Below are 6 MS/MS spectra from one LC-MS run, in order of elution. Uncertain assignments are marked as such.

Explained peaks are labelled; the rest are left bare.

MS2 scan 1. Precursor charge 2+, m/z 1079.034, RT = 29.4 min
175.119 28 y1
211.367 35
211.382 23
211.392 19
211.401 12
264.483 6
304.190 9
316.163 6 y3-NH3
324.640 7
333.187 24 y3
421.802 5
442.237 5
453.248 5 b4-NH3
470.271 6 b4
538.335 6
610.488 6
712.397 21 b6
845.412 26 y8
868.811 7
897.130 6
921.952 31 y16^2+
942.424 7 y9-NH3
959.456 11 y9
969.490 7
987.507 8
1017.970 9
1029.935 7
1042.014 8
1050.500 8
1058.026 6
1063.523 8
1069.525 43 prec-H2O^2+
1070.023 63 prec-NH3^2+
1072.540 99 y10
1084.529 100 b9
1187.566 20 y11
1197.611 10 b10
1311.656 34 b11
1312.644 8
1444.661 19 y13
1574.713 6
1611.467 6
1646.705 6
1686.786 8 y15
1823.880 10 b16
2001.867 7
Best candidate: IAERIEQEDINPSQAEASR at M+1
Confidence in the match: almost certain
Alternatives: nothing close
Calculated monoisotopic mass: 2155.0505 Da
Cleavages seen: 9 of 18
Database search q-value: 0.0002
Source protein: Pyruvate kinase 2 (pyk2, P73534)

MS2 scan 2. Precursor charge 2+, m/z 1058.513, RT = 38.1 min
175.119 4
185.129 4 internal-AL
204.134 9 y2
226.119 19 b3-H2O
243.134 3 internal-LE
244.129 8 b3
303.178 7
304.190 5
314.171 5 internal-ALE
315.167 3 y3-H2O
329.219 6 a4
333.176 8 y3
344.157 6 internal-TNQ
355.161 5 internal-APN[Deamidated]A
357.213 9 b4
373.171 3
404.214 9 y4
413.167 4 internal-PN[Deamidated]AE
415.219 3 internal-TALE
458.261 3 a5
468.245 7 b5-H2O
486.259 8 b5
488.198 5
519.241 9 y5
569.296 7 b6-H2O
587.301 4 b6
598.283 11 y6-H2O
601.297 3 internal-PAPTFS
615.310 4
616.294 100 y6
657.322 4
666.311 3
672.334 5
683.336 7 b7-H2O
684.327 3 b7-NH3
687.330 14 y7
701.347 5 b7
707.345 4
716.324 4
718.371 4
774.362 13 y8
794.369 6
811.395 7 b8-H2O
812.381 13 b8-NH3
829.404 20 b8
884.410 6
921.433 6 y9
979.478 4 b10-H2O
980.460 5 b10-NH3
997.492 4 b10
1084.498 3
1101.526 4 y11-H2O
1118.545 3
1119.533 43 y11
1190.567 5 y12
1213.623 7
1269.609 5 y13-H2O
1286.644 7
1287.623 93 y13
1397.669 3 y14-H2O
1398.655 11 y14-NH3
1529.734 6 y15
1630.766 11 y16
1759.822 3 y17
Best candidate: ATALETNQPAPTFSAPN[Deamidated]AEGK
Confidence in the match: almost certain
Alternatives: nothing close
Calculated monoisotopic mass: 2115.0120 Da
Cleavages seen: 16 of 20
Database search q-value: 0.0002
Source protein: thioredoxin-dependent peroxiredoxin (bcp, P72697)

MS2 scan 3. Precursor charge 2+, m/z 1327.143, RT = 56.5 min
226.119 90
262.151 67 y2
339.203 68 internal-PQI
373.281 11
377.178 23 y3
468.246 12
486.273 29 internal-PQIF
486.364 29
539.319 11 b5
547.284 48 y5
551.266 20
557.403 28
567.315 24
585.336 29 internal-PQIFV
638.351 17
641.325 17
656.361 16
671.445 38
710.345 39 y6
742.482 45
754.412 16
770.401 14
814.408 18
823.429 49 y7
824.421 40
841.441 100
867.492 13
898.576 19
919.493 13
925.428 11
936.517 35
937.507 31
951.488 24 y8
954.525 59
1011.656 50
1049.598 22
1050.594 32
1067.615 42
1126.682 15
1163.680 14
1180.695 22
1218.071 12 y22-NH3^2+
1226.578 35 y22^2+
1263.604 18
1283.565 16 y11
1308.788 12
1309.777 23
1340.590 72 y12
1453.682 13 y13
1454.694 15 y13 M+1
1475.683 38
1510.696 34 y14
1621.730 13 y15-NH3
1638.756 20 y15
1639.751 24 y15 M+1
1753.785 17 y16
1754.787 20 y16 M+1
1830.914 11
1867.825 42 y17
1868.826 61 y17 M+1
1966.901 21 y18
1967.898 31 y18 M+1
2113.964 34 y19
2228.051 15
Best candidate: TVPQIFVNDQGIGGC[Carbamidomethyl]DQLYGLDSR at M+1
Confidence in the match: almost certain
Alternatives: nothing close
Calculated monoisotopic mass: 2651.2650 Da
Cleavages seen: 16 of 23
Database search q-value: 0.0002
Source protein: Probable glutaredoxin slr1562 (slr1562, P74593)

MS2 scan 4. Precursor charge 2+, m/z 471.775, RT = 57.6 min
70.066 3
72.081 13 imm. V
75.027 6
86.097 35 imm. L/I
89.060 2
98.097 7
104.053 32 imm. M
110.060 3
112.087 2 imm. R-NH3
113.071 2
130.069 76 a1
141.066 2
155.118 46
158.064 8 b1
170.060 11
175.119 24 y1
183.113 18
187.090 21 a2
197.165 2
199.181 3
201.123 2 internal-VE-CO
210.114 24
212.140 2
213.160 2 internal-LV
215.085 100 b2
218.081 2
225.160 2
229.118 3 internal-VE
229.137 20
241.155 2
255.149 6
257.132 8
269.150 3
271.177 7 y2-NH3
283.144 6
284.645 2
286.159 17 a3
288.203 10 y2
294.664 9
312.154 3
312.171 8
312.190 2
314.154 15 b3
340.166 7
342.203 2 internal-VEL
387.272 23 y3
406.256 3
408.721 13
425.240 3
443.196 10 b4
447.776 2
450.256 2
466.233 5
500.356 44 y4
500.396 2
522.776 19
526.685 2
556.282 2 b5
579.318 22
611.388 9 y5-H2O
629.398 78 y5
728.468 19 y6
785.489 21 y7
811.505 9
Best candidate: [Delta:H(2)C(2)]-MGVELVLR
Confidence in the match: highly likely
Alternatives: nothing close
Calculated monoisotopic mass: 941.5368 Da
Cleavages seen: 7 of 7
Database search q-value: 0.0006
Source protein: Slr1600 protein (slr1600, P72985)

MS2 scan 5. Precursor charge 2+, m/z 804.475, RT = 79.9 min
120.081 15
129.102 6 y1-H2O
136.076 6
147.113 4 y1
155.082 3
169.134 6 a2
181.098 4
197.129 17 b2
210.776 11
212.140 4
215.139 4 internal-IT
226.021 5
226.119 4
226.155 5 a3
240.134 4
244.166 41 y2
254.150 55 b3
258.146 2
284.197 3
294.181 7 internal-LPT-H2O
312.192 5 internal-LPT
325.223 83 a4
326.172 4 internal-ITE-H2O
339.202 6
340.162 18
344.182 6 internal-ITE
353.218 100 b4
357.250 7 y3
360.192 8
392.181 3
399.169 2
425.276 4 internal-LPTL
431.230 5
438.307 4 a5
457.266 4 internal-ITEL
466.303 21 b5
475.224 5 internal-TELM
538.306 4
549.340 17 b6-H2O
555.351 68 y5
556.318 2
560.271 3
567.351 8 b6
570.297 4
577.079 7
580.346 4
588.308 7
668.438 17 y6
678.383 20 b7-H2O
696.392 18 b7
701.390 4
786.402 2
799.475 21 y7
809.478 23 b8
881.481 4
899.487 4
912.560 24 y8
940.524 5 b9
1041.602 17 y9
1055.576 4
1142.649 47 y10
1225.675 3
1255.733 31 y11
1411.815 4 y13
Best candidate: [Delta:H(2)C(2)]-IGGVITELMLPTLPK
Confidence in the match: highly likely
Alternatives: nothing close
Calculated monoisotopic mass: 1606.9368 Da
Cleavages seen: 12 of 14
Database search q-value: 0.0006
Source protein: Putative OxPP cycle protein OpcA (opcA, P73720)

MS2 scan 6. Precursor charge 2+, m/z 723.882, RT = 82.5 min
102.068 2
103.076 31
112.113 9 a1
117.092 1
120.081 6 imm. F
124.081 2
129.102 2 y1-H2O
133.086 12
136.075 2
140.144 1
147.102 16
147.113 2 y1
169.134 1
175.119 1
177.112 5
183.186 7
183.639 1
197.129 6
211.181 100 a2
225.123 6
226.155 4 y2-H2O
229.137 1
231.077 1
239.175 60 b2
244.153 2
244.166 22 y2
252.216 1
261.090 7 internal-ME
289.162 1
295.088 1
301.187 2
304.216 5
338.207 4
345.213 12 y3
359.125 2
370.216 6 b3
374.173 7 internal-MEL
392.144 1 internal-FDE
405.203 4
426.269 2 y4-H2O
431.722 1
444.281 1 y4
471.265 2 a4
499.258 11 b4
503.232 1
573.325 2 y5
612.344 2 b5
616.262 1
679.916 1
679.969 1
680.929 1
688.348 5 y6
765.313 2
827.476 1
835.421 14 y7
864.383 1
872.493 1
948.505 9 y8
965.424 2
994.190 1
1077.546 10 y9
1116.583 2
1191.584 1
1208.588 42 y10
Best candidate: [Delta:H(2)C(2)]-IVMELFDEVTPK
Confidence in the match: more likely than not
Alternatives: nothing close

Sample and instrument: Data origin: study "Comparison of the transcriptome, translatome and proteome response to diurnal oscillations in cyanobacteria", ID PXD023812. The sample was sourced from Synechocystis sp. PCC 6803 substr. GT-I. The study asks why oscillating transcription under day-night cycles does not translate into oscillating protein levels in cyanobacteria. Synechocystis sp. PCC 6803 was grown in a turbidostat photobioreactor under an artificial sinusoidal day-night light regime and sampled at five diurnal time points in duplicate. The runs are the shotgun proteomics layer of a transcriptome, translatome and proteome comparison. Sample conditions: strain: PCC 6803 substrain GT-I; material: cells; medium: BG-11; setting: turbidostat photobioreactor, artificial day-night light regime, 7% CO2. The protease here was trypsin. Peptides were fragmented with HCD and the spectra were recorded on Q Exactive HF.